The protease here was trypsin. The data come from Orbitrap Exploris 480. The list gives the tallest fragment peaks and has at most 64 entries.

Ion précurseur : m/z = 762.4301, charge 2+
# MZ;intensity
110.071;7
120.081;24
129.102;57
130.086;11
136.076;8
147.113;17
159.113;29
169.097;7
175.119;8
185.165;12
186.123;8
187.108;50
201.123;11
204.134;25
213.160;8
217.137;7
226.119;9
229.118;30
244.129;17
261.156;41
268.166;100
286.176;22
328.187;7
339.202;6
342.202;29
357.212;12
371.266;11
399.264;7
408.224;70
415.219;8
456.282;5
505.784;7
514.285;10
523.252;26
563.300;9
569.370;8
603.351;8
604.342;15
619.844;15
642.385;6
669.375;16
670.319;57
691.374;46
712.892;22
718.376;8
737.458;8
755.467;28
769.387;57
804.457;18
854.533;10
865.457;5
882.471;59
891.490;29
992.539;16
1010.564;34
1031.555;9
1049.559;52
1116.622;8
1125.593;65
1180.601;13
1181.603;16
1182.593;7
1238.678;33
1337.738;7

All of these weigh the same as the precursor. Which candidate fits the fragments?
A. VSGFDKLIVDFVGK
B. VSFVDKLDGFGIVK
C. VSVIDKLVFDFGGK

VSVIDKLVFDFGGK (C).

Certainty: near certain
Peak assignments:
- 120.081: imm(F)
- 129.102: y1-H2O
- 130.086: y1-NH3
- 147.113: y1
- 159.113: a2
- 169.097: b2-H2O
- 185.165: internal VI-CO
- 186.123: y2-H2O
- 187.108: b2
- 204.134: y2
- 213.160: internal VI
- 244.129: y3-NH3
- 261.156: y3
- 268.166: b3-H2O
- 286.176: b3
- 328.187: internal VID
- 357.212: internal IDK
- 371.266: a4
- 399.264: b4
- 408.224: y4
- 415.219: internal SVID
- 456.282: internal VIDK
- 505.784: y9²⁺
- 514.285: b5
- 523.252: y5
- 563.300: y10²⁺
- 619.844: y11²⁺
- 642.385: b6
- 669.375: y12²⁺
- 670.319: y6
- 712.892: y13²⁺
- 737.458: b7-H2O
- 755.467: b7
- 769.387: y7
- 854.533: b8
- 882.471: y8
- 1010.564: y9
- 1116.622: b10
- 1125.593: y10
- 1238.678: y11
- 1337.738: y12
Another precursor seems to contribute: LDLMGTSISGSALTR, charge 2, m/z 761.40; its peaks: y1 175.119, b2 229.118, b3 342.202, y6 604.342, y7 691.374, y8 804.457, y9 891.490, y10 992.539, y11 1049.559, y12 1180.601